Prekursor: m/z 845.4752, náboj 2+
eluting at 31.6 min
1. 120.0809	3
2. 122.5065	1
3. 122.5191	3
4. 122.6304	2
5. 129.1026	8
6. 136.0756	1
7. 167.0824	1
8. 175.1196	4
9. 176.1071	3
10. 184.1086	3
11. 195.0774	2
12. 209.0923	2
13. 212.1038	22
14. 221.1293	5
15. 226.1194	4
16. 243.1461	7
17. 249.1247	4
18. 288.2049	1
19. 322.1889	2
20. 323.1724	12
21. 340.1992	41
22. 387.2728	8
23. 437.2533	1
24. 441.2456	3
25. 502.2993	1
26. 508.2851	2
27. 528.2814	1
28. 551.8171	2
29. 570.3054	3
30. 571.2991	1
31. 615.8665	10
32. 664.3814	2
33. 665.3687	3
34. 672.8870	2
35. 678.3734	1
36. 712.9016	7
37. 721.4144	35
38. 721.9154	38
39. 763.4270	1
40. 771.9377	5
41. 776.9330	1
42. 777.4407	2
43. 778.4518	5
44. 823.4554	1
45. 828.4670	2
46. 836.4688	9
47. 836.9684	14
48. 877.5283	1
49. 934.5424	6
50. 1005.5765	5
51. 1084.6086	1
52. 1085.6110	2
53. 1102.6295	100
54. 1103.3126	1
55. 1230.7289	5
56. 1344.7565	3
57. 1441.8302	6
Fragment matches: 175.12 -> y1 +R, 288.20 -> y2 +L, 387.27 -> y3 +V, 502.30 -> y4 +D, 665.37 -> y5 +Y, 778.45 -> y6 +L, 877.53 -> y7 +V, 934.54 -> y8 +G, 1005.58 -> y9 +A, 1102.63 -> y10 +P, 551.82 -> y10²⁺, 1230.73 -> y11 +K, 615.87 -> y11²⁺, 1344.76 -> y12 +N, 672.89 -> y12²⁺, 1441.83 -> y13 +P, 721.41 -> y13²⁺, 771.94 -> y14²⁺ +T, 249.12 -> b2 +FT, 1084.61 -> y10-H2O, 1085.61 -> y10-NH3, 664.38 -> y12-NH3²⁺, 712.90 -> y13-NH3²⁺, 763.43 -> y14-NH3²⁺, 570.31 -> b5-H2O, 221.13 -> a2, 836.47 -> p-H2O²⁺, 836.97 -> p-NH3²⁺, 184.11 -> internal-PN-CO, 212.10 -> internal-PN, 226.12 -> internal-PAG, 243.15 -> internal-NK, 340.20 -> internal-PNK, 437.25 -> internal-PNKP, 441.25 -> internal-TPNK, 120.08 -> Imm-F, 136.08 -> Imm-Y, 721.92 -> y13²⁺ iso1
Best hit: FTPNKPAGVLYDVLR
Match probability: 99%
Other contenders: none
PTMs: none
Elemental formula: C79H124N20O21
Calculated mass: 1688.9250 Da
Mass error: +6.4 ppm
Explained intensity: 88%
Backbone bonds with an ion: 14 of 14
Residues whose order the peaks leave open: none

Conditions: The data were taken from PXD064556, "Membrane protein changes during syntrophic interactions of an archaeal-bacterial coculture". Species in the dataset: Nitratidesulfovibrio vulgaris str. Hildenborough and Methanococcus maripaludis S2. Sample details: material: whole cells; medium: CCMA medium, anaerobic, 37 °C; time: stationary phase. Digestion enzyme: trypsin. Note that the data were acquired on Orbitrap Exploris 480 with HCD fragmentation.